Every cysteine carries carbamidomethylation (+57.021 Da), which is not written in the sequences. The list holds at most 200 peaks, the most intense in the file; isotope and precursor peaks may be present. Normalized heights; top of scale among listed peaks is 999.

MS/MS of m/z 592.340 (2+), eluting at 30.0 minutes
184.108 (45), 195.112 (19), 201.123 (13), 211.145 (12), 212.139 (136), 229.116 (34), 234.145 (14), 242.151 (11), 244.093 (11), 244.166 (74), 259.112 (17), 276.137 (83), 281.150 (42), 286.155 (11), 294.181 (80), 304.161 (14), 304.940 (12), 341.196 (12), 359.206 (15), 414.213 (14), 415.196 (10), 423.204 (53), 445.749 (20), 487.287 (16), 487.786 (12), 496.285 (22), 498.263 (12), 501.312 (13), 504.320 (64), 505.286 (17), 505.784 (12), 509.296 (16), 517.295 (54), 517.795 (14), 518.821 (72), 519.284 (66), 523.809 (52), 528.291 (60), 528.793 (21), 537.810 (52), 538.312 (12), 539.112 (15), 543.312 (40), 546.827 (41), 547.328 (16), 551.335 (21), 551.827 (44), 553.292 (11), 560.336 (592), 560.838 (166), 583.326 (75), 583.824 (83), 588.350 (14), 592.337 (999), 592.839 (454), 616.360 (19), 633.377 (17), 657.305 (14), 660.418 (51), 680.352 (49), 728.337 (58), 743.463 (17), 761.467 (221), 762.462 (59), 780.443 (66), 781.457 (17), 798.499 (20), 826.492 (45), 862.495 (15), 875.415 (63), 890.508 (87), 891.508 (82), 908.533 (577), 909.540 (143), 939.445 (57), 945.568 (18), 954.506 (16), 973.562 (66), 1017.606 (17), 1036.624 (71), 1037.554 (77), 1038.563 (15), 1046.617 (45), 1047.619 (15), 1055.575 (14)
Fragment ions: y2 294.181, y4 504.320, y5 660.418, y6 761.467, y7 908.533, y8 1036.624, y8^2 518.821, b2 276.137, b3 423.204, b5 680.352, b7^2 445.749, b8 1037.554, b8^2 519.284, y4-NH3 487.287, y6-H2O 743.463, b2-CH4SO 212.139, b2-NH3 259.112, b3-CH4SO 359.206, b5-CH4SO 616.360, b7-CH4SO 826.492, b8-CH4SO 973.562, parent-CH4SO^2 560.336, parent-H2O^2 583.326, parent-NH3^2 583.824, parent^2 592.337, int. PL 211.145, parent-CH4SO^2+i 560.838, parent^2+i 592.839, y7+i 909.540, b8+i 1038.563
Ranked matches: {"M[Oxidation]KFTRPLFK": 0.99}
Elemental formula: C56H90N14O12S
Monoisotopic mass: 1182.6583 Da
Share of listed intensity explained: 73%
Organism: Homo sapiens
Order not fixed by the main ion series: P6-L7

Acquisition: The sample under study is from Homo sapiens. Digestion of the proteins employed trypsin. Tandem mass spectra were obtained by HCD.